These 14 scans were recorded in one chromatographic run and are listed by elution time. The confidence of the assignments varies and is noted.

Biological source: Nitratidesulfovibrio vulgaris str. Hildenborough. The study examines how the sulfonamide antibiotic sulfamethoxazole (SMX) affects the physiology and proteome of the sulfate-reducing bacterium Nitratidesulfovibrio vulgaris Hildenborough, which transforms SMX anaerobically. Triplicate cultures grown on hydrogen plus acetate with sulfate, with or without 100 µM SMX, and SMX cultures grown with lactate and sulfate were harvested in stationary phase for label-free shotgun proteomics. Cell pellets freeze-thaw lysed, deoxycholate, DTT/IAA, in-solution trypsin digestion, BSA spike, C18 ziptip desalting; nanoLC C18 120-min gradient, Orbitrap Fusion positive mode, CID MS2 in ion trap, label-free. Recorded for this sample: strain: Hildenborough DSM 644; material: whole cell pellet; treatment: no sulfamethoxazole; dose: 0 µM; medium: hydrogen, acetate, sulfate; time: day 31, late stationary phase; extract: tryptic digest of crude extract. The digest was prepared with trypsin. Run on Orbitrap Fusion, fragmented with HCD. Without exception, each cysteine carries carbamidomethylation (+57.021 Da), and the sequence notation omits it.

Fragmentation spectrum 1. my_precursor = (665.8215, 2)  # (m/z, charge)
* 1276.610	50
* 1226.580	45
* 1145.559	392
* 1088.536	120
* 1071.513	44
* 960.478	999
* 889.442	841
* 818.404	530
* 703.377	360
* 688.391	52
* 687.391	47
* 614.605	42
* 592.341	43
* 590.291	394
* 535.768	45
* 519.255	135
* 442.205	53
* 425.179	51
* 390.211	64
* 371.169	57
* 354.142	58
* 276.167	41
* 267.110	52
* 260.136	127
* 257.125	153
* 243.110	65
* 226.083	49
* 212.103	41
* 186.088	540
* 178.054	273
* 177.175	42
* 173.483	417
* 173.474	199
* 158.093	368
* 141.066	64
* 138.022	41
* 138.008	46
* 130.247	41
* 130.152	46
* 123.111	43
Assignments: y9 960.478, y8 889.442, b2 186.088, y7 818.404, y5 590.291, y11 1145.559, a2 158.093, y6 703.377, int AGQ 257.125, y4 519.255, y10 1088.536, b3 243.110, y3 390.211, b4-NH3 354.142, b4 371.169, b5 442.205, b5-NH3 425.179, b3-NH3 226.083, y10-H2O++ 535.768, y10-NH3 1071.513, y2 276.167
ID: NAGQAADIAENTR
Confidence: 0.99
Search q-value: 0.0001; Order taken from the database: N1-A2, T12-R13

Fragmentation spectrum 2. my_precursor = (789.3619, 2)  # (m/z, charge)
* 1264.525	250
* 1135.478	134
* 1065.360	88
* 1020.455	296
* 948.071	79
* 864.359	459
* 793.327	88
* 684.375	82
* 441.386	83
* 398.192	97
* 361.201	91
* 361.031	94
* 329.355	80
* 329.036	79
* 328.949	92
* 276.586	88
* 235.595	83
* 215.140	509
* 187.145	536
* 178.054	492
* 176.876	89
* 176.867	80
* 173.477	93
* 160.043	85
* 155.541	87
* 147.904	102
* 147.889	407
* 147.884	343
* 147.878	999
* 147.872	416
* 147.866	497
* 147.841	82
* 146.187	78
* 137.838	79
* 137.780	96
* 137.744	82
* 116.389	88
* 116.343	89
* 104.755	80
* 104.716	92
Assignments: a2 187.145, b2 215.140, y8 864.359, y10 1020.455, y12 1264.525, y11 1135.478, y7 793.327
ID: TLVEDGVADSEDEKA
Confidence: 0.90
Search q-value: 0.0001; Order taken from the database: T1-L2, G6-V7, D9-A15

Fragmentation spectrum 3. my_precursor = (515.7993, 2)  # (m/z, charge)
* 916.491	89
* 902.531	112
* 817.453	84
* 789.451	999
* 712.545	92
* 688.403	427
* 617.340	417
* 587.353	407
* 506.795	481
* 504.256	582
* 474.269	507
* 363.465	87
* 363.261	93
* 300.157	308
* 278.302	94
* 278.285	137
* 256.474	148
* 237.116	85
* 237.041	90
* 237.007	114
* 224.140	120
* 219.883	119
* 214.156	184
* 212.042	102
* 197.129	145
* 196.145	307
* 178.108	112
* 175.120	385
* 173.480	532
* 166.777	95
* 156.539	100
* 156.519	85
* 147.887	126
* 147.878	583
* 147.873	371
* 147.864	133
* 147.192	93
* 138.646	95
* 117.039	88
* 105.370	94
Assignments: y7 789.451, y4 474.269, precursor-H2O++ 506.795, y6 688.403, y5 587.353, y1 175.120, a2 214.156, b2-H2O 224.140, y8 902.531
ID: QLTTLAIDR
Confidence: 0.99
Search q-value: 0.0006; Order taken from the database: A6-D8
Probably mixed in: IGELIGGSQR [z=2] - b3 300.157, y5 504.256, y6 617.340, y9 916.491

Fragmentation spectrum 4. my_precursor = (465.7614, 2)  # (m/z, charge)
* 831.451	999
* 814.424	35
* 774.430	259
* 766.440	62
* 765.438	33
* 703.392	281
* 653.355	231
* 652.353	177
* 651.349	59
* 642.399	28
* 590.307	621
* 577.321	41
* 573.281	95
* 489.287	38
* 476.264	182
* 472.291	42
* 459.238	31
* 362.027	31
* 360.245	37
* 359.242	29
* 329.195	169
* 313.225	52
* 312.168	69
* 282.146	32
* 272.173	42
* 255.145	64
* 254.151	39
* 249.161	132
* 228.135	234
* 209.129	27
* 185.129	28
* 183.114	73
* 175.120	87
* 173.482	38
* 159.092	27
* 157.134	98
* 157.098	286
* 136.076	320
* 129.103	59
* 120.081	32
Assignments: y8 831.451, y5 590.307, b2 157.098, y6 703.392, y7 774.430, b3 228.135, y4 476.264, y3 329.195, int AI-CO 157.134, y5-NH3 573.281, y1 175.120, y3-NH3 312.168, y2-NH3 255.145, a2 129.103, y2 272.173, y8-NH3 814.424, F immonium 120.081, y4-NH3 459.238, int AI 185.129
ID: VGAINFGPR
Confidence: 0.99
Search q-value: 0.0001; Order taken from the database: none

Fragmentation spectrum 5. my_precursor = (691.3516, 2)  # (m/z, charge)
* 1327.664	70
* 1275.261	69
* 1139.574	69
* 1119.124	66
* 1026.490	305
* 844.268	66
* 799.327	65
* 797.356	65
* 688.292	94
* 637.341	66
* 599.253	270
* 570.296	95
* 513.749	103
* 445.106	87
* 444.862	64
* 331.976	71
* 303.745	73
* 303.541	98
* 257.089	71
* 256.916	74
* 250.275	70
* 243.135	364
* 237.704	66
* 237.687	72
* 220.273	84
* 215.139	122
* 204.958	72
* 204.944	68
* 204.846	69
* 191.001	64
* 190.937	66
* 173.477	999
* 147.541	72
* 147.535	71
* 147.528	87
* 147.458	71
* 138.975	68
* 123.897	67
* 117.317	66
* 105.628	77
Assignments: b2 243.135, y10 1026.490, a2 215.139, y10++ 513.749, y11++ 570.296, y7 688.292, y8-NH3 799.327
ID: IELPLQGSTEAHS
Confidence: 0.90
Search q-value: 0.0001; Order taken from the database: I1-E2, P4-Q6, G7-S13

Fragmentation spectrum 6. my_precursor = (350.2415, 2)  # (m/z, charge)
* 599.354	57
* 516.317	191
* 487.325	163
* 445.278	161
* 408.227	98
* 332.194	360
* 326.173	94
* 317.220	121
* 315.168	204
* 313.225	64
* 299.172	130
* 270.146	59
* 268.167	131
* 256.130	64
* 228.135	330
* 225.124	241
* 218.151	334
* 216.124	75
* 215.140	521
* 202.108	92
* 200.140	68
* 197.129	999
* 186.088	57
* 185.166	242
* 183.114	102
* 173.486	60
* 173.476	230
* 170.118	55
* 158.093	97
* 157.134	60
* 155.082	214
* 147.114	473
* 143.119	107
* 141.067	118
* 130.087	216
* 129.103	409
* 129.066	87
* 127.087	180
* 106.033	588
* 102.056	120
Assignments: y1 147.114, y1-H2O 129.103, a2 185.166, y1-NH3 130.087, y5 487.325, y3 317.220
ID: LVGIGLK
Confidence: 0.90
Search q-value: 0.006; Order taken from the database: L1-V2, G3-I4, G5-L6

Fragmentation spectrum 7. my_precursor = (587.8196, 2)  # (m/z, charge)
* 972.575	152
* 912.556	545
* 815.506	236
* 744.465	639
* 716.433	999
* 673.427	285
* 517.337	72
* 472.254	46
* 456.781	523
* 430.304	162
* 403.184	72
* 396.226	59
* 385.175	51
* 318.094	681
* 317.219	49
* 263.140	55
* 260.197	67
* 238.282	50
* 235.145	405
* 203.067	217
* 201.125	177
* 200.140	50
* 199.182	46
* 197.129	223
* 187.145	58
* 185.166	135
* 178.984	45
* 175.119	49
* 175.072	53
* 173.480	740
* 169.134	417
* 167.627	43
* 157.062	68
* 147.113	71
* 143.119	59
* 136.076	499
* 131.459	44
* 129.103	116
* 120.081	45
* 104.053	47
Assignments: b3 318.094, y8 744.465, y7 673.427, b2 203.067, y4 430.304, y10 972.575, y1-H2O 129.103, y1 147.113, y2 260.197, a2 175.072
ID: SDDIASGVGLLK
Confidence: 0.99
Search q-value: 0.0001; Order taken from the database: S1-D2, S6-V8, G9-L10

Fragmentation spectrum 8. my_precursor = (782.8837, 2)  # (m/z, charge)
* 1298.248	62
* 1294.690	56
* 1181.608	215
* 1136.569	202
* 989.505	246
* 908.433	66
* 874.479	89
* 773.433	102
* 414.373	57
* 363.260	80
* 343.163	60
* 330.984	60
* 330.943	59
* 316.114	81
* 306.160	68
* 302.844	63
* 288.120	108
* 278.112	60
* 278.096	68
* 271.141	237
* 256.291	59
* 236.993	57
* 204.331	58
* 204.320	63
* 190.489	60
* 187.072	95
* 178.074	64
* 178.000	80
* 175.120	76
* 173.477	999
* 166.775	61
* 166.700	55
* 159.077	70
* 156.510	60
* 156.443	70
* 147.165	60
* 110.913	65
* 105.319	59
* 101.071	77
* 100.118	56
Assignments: y9 989.505, y10 1136.569, a3 288.120, y7 773.433, b2 187.072, y8 874.479, b3 316.114, Q immonium 101.071, y1 175.120, a2 159.077
ID: ADELFDTAVQQATR
Confidence: 0.99
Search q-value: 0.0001; Order taken from the database: A1-D2, A8-T13

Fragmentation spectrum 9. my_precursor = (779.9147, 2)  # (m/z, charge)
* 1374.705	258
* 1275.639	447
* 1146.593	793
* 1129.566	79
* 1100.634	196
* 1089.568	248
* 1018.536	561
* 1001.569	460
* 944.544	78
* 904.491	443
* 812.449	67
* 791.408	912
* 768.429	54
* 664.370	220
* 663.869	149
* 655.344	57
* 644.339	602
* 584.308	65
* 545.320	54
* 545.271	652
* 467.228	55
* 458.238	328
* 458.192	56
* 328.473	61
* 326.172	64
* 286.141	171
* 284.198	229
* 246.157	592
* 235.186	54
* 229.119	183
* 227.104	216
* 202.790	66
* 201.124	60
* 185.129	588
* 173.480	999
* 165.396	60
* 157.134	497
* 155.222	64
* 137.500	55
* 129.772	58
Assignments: y7 791.408, y11 1146.593, y5 545.271, y6 644.339, y2 246.157, b2 185.129, y9 1018.536, a2 157.134, y12 1275.639, y8 904.491, y4 458.238, y13 1374.705, y10 1089.568, b3 284.198, int VE 229.119, int VEG 286.141, y11-NH3 1129.566, int VE-CO 201.124, b7 655.344, b8 768.429
ID: AIVEGANLFVSPDAR
Confidence: 0.99
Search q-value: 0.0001; Order taken from the database: A1-I2, P12-D13, A14-R15
Probably mixed in: SGSPEVGGQTLGDILK [z=2] - b5 458.192, y9 944.544, y10 1001.569, y11 1100.634

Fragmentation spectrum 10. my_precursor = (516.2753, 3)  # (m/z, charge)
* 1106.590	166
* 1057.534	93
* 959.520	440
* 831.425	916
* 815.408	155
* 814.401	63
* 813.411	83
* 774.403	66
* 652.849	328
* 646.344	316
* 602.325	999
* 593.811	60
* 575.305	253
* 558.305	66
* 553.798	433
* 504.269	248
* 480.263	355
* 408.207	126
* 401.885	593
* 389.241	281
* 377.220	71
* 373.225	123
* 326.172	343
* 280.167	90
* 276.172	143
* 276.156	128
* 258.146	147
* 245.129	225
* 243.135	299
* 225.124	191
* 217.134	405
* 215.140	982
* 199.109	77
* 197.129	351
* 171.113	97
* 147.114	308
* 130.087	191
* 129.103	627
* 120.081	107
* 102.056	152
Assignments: y11++ 602.325, a2 215.140, y8 831.425, y1-H2O 129.103, y11+++ 401.885, y9 959.520, y10++ 553.798, int PF-CO 217.134, y9++ 480.263, b3-H2O 326.172, y12++ 652.849, y6 646.344, y1 147.114, b2 243.135, y3 389.241, y5 575.305, y4 504.269, int PF 245.129, b2-H2O 225.124, y1-NH3 130.087, y10 1106.590, a1 102.056, y2-H2O 258.146, int FK 276.172, y2 276.156, int PFK 373.225, F immonium 120.081, int TP-CO 171.113, y8-H2O 813.411, int TP 199.109, int PFKGQ 558.305, y7 774.403, y8-NH3 814.401, y11-NH3++ 593.811
ID: ELTPFKGQAADLEK
Confidence: 0.99
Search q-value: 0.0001; Order taken from the database: E1-L2

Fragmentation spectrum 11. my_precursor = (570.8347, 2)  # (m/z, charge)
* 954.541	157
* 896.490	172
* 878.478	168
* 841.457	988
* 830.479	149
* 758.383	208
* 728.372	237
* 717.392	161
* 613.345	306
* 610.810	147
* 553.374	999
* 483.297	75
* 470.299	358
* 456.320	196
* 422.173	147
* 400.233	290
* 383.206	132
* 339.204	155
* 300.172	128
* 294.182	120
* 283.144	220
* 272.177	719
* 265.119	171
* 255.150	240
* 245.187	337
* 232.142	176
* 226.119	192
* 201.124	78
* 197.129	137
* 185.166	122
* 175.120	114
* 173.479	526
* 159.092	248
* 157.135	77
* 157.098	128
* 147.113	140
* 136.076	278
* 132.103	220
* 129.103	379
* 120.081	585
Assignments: y5 470.299, y2 245.187, y1 132.103, b10 896.490, b10-H2O 878.478, a2 157.135, b5 483.297
ID: LAQGLSTPGALL
Confidence: 0.90
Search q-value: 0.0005; Order taken from the database: L1-L5, S6-T7, P8-A10

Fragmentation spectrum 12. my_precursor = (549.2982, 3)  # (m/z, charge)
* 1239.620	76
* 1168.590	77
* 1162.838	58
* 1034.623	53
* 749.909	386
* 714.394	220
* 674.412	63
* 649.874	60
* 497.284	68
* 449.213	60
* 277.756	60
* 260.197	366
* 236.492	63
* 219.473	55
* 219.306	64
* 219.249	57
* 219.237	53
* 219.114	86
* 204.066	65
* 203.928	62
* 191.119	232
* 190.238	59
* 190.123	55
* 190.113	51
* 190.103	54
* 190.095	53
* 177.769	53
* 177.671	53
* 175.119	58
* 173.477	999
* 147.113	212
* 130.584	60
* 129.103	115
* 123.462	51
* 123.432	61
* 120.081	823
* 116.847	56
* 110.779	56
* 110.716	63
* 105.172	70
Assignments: F immonium 120.081, y13++ 749.909, y2 260.197, a2 191.119, y12++ 714.394, y1 147.113, y1-H2O 129.103, b2 219.114, y11++ 649.874
ID: FAEERPDIVLTDIK
Confidence: 0.90
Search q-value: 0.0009; Order taken from the database: E4-D12

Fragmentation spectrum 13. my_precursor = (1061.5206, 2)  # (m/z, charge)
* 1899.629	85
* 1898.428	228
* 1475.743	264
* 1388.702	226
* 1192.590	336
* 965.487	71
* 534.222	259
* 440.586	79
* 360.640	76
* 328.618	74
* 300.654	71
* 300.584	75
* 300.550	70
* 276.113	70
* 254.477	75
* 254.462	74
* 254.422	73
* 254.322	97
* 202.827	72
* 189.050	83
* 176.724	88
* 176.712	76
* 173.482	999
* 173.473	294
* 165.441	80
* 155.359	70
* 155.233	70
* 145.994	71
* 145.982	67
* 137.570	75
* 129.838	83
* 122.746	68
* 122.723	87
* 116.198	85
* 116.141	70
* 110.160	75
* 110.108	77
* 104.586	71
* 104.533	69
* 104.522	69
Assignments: y10 1192.590, y13 1475.743, b5 534.222, y12 1388.702
ID: GDVDFISPVPVQDYDQLSK
Confidence: 0.60

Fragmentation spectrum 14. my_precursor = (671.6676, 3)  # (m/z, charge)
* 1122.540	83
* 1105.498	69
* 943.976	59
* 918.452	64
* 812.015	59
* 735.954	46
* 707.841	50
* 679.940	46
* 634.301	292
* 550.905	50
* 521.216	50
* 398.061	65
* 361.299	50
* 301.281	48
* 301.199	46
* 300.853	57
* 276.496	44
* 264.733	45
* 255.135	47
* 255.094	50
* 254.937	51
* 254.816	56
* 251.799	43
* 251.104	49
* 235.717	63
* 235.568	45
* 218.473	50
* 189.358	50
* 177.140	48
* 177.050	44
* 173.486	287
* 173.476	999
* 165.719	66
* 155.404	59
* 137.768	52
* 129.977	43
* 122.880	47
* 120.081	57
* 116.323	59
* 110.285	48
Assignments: y5 634.301, y10 1122.540, y8 918.452, F immonium 120.081, y4 521.216, b2 251.104
ID: SYVQSNLVGFGNILEGCR
Confidence: 0.90
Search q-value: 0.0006; Order taken from the database: S1-Y2, V3-V8, G9-F10, G11-I13, E15-R18